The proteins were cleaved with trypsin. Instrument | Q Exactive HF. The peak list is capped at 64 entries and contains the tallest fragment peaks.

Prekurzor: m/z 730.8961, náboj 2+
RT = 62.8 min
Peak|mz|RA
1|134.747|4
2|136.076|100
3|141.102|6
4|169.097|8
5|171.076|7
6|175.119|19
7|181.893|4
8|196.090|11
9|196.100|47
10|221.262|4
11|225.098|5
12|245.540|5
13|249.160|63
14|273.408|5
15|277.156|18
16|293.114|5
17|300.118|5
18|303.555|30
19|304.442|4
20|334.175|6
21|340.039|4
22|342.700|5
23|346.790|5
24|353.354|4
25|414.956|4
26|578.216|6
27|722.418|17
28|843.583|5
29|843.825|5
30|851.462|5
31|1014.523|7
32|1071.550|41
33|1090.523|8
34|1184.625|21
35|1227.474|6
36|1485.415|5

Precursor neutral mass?
Computed: 1459.778 Da. Method: (m/z − 1.00728) × 2.

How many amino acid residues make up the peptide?
12 residues in total.

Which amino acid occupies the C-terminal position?
R = arginine.

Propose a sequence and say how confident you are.
LYLGYEYVTAIR
Confidence in the match: 0.99

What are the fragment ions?
- imm(Y), 136.076
- y1, 175.119
- a2, 249.160
- b2, 277.156
- int YE, 293.114
- int YLG, 334.175
- y6, 722.418
- y7, 851.462
- y8, 1014.523
- y9, 1071.550
- y10, 1184.625